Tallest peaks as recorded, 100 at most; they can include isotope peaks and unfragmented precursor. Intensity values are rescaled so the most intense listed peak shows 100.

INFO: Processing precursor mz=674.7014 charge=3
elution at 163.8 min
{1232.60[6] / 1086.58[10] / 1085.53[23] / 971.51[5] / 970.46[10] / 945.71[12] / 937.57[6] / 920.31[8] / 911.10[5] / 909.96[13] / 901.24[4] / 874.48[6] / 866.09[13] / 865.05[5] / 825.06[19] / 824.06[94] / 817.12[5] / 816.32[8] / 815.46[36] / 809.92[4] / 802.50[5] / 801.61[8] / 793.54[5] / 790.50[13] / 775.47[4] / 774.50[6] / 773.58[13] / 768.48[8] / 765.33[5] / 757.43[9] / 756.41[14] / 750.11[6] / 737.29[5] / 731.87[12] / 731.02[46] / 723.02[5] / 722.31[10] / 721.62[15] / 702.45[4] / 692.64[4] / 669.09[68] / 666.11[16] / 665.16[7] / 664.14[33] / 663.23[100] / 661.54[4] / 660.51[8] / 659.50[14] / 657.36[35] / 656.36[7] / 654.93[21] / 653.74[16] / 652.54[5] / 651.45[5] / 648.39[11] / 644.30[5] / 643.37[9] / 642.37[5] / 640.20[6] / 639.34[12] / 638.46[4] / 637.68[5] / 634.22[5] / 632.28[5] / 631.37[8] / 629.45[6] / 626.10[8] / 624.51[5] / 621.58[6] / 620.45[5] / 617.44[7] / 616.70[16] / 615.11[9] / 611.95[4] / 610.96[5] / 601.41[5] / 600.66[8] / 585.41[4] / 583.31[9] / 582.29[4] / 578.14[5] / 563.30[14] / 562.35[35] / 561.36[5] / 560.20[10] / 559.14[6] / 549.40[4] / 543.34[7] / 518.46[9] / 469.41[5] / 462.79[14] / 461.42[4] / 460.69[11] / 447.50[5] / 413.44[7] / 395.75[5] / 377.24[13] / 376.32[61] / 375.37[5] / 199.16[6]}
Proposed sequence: (+229.16)-LNWLS(+27.99)VDFNNWK(+229.16)
ID confidence: probable
Calculated mass: 2021.0776 Da
Precursor mass error: +2.3 ppm
Bonds covered: 7 of 11
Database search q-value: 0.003
Precursor neutral mass: 2021.082 Da
Residues the ladder does not order: L1-W3, S5-V6
Annotated peaks: y1 +K(+229.16) 376.32 | y2 +W 562.35 | y4 +NN 790.50 | y4^2 395.75 | y5 +F 937.57 | b3 +(+229.16)-LNW 643.37 | b4 +L 756.41 | b6 +S(+27.99)V 970.46 | b7 +D 1085.53 | b7^2 543.34 | b8 +F 1232.60 | b8^2 616.70 | b10^2 +NN 731.02 | b11^2 +W 824.06 | precursor-H2O^3 669.09 | y1 13C 377.24 | y2 13C 563.30 | b3 13C 644.30 | b6 13C 971.51 | b7 13C 1086.58

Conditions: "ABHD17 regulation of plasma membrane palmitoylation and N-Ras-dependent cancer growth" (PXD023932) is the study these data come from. Sample: Homo sapiens. Experimental condition: strain: OCI-AML3; material: cells. Protein digestion was performed with trypsin. Dissociation method: CID. Low-resolution MS/MS; allow 0.5 m/z on fragment masses.